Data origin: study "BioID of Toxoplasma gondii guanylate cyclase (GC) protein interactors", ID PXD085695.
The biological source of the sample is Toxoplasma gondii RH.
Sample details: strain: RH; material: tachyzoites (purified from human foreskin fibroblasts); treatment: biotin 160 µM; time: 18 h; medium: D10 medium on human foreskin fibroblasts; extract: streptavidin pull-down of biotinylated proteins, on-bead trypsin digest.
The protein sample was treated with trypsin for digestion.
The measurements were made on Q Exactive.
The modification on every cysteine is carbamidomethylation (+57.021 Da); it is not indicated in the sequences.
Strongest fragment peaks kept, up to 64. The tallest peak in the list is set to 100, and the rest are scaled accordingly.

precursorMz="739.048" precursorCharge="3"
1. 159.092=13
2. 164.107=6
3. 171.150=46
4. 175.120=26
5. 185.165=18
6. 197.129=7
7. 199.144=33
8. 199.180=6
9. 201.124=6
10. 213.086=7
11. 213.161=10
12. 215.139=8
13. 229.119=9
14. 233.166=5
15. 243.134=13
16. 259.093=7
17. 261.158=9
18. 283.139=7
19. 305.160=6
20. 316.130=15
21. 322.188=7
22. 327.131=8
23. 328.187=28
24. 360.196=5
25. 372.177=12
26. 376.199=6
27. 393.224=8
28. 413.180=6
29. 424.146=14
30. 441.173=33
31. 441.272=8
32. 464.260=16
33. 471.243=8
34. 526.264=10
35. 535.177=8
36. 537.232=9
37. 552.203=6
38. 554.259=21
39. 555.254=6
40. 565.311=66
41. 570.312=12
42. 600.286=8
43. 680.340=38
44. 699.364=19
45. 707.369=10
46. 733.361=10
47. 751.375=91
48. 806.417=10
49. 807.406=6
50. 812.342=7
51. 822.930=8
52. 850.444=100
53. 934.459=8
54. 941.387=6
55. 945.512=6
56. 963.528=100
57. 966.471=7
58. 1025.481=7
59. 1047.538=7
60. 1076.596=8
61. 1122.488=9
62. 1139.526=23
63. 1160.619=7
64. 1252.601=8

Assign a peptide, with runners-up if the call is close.
VVELEEPDNNILVADTAAFR, firm

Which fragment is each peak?
y1+ 175.12, y2+ 322.19, y3+ 393.22, y4+ 464.26, y5+ 565.31, y6+ 680.34, y7+ 751.38, y8+ 850.44, y9+ 963.53, b2+ 199.14, b3+ 328.19, b4+ 441.27, b5+ 570.31, b6+ 699.36, b9+ 1025.48, b10+ 1139.53, b11+ 1252.60, y2-NH3+ 305.16, y3-NH3+ 376.20, y9-H2O+ 945.51, b10-NH3+ 1122.49, a2+ 171.15, int(LV-CO) 185.17, int(VE-CO) 201.12, int(PD) 213.09, int(LV) 213.16, int(EL-CO) 215.14, int(VE) 229.12, int(EL) 243.13, int(EE) 259.09, int(PDN) 327.13, int(ELE) 372.18, int(PDNN) 441.17, int(VELE) 471.24, int(PDNNI) 554.26

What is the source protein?
Anonymous antigen-1 (TGVEG_312630, A0A125YHE8), residues 674 to 693; it is shared, with other genes numbering 1.